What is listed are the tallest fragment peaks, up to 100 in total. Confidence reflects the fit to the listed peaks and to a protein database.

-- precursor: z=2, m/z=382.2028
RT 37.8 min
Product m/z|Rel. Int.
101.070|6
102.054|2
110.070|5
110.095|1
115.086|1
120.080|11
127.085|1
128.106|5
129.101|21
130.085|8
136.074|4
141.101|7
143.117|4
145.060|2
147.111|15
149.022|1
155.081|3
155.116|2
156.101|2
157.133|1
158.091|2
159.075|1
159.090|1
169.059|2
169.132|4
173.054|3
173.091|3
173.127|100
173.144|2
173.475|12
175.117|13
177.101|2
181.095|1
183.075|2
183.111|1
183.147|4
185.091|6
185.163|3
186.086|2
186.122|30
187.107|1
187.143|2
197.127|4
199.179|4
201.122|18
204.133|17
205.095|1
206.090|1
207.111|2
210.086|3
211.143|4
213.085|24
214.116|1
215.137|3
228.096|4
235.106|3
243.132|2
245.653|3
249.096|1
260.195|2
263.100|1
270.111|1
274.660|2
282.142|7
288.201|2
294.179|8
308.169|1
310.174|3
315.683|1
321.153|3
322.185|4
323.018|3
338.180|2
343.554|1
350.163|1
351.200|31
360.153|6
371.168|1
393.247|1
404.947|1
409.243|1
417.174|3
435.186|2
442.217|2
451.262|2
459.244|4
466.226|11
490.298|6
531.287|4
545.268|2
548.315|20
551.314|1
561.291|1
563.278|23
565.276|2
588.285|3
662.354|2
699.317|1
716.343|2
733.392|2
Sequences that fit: {"TVPDFGK": "confident"}
Precursor error: -0.2 ppm; Explained intensity: 61%; Cleavages seen: 5 of 6; Stretches of unproven order: T1-V2
Fragment annotation: 120.080 [immonium F] | 129.101 [y1-H2O] | 130.085 [y1-NH3] | 147.111 [y1] | 169.132 [int. VP-CO] | 173.127 [a2] | 177.101 [int. FG-CO] | 183.111 [b2-H2O] | 185.091 [int. PD-CO] | 186.122 [y2-H2O] | 187.107 [y2-NH3] | 197.127 [int. VP] | 201.122 [b2] | 204.133 [y2] | 205.095 [int. FG] | 213.085 [int. PD] | 235.106 [int. DF-CO] | 263.100 [int. DF] | 282.142 [y5++] | 351.200 [y3] | 360.153 [int. PDF] | 417.174 [int. PDFG] | 466.226 [y4] | 545.268 [y5-H2O] | 563.278 [y5]

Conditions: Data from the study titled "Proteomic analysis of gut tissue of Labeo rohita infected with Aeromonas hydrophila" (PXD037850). Source organism: Labeo rohita. Proteomic comparison of intestine tissue of Labeo rohita (rohu) infected with Aeromonas hydrophila versus PBS-injected controls, sampled 48 hours after challenge. Label-free discovery proteomics on four pooled samples per group, with targeted SRM validation. Conditions of this sample: material: intestine tissue; treatment: vehicle (PBS injection); time: 48 hours post infection. Digestion enzyme: trypsin. Spectra were recorded on Orbitrap Fusion using HCD fragmentation.